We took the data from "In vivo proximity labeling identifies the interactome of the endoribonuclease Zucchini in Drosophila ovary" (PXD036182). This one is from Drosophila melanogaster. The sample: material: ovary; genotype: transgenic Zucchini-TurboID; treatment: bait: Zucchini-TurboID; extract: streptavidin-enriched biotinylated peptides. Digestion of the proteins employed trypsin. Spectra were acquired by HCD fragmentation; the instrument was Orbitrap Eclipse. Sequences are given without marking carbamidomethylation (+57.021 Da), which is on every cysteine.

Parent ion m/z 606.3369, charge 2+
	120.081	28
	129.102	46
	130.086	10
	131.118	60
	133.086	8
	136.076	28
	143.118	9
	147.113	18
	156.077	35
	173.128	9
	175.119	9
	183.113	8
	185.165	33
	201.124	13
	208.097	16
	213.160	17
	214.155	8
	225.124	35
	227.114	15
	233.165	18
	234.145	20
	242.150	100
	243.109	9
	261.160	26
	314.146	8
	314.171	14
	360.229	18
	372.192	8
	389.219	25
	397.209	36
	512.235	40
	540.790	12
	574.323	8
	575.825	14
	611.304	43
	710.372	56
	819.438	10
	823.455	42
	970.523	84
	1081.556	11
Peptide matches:
  LQFIVVDYSK: 0.99
Modified residues: none
Molecular formula: C58H90N12O16
Matched intensity: 77%
Bonds covered: 8 of 9
Observed mass: 1210.659 Da
Order taken from the database: L1-Q2
Ion assignments:
147.113  y1
234.145  y2
397.209  y3
512.235  y4
611.304  y5
710.372  y6
823.455  y7
970.523  y8
242.150  b2
389.219  b3
129.102  y1-H2O
130.086  y1-NH3
1081.556  y9-NH3
540.790  y9-H2O²⁺
225.124  b2-NH3
372.192  b3-NH3
214.155  a2
185.165  internal-IV-CO
213.160  internal-IV
233.165  internal-FI-CO
261.160  internal-FI
314.171  internal-VVD
360.229  internal-FIV
120.081  immonium F
136.076  immonium Y